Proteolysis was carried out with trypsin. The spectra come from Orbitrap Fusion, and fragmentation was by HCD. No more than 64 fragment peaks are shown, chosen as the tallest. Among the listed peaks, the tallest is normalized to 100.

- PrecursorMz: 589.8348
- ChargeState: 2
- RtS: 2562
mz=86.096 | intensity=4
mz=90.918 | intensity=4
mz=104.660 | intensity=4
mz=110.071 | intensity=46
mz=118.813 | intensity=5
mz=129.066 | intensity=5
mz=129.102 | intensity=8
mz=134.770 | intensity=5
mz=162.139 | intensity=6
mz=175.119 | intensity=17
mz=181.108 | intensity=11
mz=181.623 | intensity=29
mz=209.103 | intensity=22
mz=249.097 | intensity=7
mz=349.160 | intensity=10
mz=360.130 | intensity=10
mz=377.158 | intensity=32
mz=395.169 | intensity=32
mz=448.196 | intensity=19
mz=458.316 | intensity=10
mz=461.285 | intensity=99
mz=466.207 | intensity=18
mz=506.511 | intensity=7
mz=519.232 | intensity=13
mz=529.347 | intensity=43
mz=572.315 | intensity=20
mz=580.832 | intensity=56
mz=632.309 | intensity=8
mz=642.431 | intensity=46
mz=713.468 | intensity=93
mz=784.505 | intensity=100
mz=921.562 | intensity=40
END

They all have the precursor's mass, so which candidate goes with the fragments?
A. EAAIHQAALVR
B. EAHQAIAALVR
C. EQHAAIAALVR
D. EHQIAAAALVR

Answer: C

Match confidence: confident
Matched peaks:
175.119 → y1
529.347 → y5
642.431 → y6
713.468 → y7
784.505 → y8
921.562 → y9
461.285 → y9²⁺
395.169 → b3
466.207 → b4
377.158 → b3-H2O
448.196 → b4-H2O
519.232 → b5-H2O
632.309 → b6-H2O
580.832 → precursor-H2O²⁺
181.108 → HA-CO internal
209.103 → HA internal
86.096 → imm(L/I)
110.071 → imm(H)